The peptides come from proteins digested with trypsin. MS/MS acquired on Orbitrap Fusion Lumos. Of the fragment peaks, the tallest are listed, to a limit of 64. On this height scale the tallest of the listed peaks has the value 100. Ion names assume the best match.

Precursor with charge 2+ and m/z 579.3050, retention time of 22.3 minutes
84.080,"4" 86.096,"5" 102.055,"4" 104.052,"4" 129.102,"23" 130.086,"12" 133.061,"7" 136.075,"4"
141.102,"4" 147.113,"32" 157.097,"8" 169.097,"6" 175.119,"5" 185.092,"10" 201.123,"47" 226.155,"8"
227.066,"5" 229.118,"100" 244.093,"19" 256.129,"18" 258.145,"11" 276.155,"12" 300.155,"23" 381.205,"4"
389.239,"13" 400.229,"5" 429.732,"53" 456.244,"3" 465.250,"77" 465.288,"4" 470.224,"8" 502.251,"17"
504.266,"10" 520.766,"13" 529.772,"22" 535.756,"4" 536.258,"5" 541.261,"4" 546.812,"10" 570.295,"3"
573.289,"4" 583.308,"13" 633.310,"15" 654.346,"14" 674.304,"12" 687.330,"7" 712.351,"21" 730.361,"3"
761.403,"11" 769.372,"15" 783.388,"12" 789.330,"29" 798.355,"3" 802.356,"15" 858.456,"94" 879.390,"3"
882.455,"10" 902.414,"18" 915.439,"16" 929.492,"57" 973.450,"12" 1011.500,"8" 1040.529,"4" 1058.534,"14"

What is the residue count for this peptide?
Length: 10 residues.

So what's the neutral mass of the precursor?
Computed: 1156.595 Da. Method: (m/z − 1.00728) × 2.

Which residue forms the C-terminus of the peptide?
Lysine (K)

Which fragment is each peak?
147.113 -> y1 +K, 276.155 -> y2 +E, 389.239 -> y3 +I, 504.266 -> y4 +D, 633.310 -> y5 +E, 761.403 -> y6 +K, 381.205 -> y6(2+), 858.456 -> y7 +P, 429.732 -> y7(2+), 929.492 -> y8 +A, 465.250 -> y8(2+), 1058.534 -> y9 +E, 529.772 -> y9(2+), 229.118 -> b2 +VE, 300.155 -> b3 +A, 654.346 -> b6 +PKE, 769.372 -> b7 +D, 882.455 -> b8 +I, 1011.500 -> b9 +E, 129.102 -> y1-H2O, 130.086 -> y1-NH3, 258.145 -> y2-H2O, 456.244 -> y8-H2O(2+), 1040.529 -> y9-H2O, 520.766 -> y9-H2O(2+), 201.123 -> a2, 570.295 -> prec-H2O(2+), 141.102 -> internal AP-CO, 169.097 -> internal AP, 226.155 -> internal PK, 470.224 -> internal PKED, 583.308 -> internal PKEDI, 712.351 -> internal PKEDIE, 84.080 -> immonium K-NH3, 86.096 -> immonium L/I, 102.055 -> immonium E

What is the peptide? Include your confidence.
  VEAPKEDIEK: very strong, 99%
Likely co-fragmented peptide: SPALDNC(+57.02)PQR (2+), giving 175.119 -> y1, 185.092 -> b2, 256.129 -> b3, 400.229 -> y3, 674.304 -> y5, 789.330 -> y6, 902.414 -> y7, 973.450 -> y8